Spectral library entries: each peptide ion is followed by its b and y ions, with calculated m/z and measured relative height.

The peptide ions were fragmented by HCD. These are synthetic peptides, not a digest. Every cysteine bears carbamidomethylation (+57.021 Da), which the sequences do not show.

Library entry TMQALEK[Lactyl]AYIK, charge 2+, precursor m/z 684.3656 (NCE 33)
(147.113, 100) (y1); (233.095, 13) (b2); (260.197, 21) (y2)
(361.154, 13) (b3); (423.260, 11) (y3); (494.297, 15) (y4)
(545.275, 7) (b5); (694.413, 25) (y5); (823.456, 22) (y6)
(936.540, 30) (y7); (1135.636, 21) (y9)

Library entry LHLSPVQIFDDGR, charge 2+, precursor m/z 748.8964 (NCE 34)
(175.119, 11) (y1); (232.140, 30) (y2); (251.150, 100) (b2)
(347.167, 16) (y3); (364.234, 33) (b3); (451.266, 9) (b4)
(462.194, 2) (y4); (523.767, 1) (y9++); (609.263, 6) (y5)
(647.388, 1) (b6); (692.354, 4) (y12++); (722.347, 5) (y6)
(775.446, 1) (b7); (850.405, 4) (y7); (949.474, 3) (y8)
(1046.526, 49) (y9); (1133.559, 54) (y10); (1246.643, 53) (y11)

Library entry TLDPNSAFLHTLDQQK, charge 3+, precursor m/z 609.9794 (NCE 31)
(138.089, 1) (y2++); (147.113, 100) (y1); (202.119, 5) (y3++)
(215.139, 29) (b2); (275.171, 3) (y2); (330.166, 17) (b3)
(366.698, 1) (y6++); (403.230, 21) (y3); (427.219, 3) (b4)
(435.227, 1) (y7++); (518.257, 2) (y4); (548.775, 1) (b10++)
(599.299, 2) (b11++); (631.341, 6) (y5); (644.338, 5) (y11++)
(701.360, 17) (y12++); (713.354, 1) (b13++); (749.886, 35) (y13++)
(777.383, 1) (b14++); (807.400, 11) (y14++); (846.399, 4) (b8)
(869.448, 6) (y7); (959.483, 2) (b9); (982.532, 8) (y8)
(1129.600, 6) (y9); (1200.637, 5) (y10); (1287.669, 2) (y11)

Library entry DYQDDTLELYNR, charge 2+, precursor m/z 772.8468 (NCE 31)
(175.119, 37) (y1); (279.098, 50) (b2); (289.162, 39) (y2)
(407.156, 25) (b3); (452.225, 66) (y3); (522.183, 10) (b4)
(565.309, 92) (y4); (637.210, 2) (b5); (694.352, 100) (y5)
(738.258, 8) (b6); (807.436, 49) (y6); (908.484, 60) (y7)
(980.384, 5) (b8); (1023.511, 63) (y8); (1138.537, 100) (y9)
(1266.596, 27) (y10)

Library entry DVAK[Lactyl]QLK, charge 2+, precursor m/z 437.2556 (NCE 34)
(147.113, 24) (y1); (215.103, 26) (b2); (260.197, 16) (y2)
(286.140, 2) (b3); (330.208, 5) (y5++); (388.255, 18) (y3)
(486.256, 1) (b4); (588.372, 34) (y4); (659.409, 100) (y5)
(758.477, 1) (y6)

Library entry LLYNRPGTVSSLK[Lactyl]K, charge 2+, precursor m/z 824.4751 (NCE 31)
(147.113, 66) (y1); (227.175, 28) (b2); (347.229, 100) (y2)
(390.239, 4) (b3); (460.313, 9) (y3); (504.282, 1) (b4)
(507.790, 5) (b9++); (547.345, 15) (y4); (551.306, 2) (b10++)
(572.838, 4) (y10++); (594.822, 1) (b11++); (629.859, 5) (y11++)
(634.377, 12) (y5); (660.383, 28) (b5); (711.391, 21) (y12++)
(733.445, 1) (y6); (751.422, 10) (b13++); (767.933, 9) (y13++)
(814.457, 6) (b7); (834.493, 3) (y7); (891.515, 1) (y8)
(915.505, 10) (b8); (988.567, 21) (y9); (1014.573, 18) (b9)
(1101.605, 12) (b10); (1144.668, 4) (y10); (1188.637, 17) (b11)
(1258.711, 5) (y11); (1301.721, 43) (b12); (1421.775, 14) (y12)
(1501.837, 20) (b13)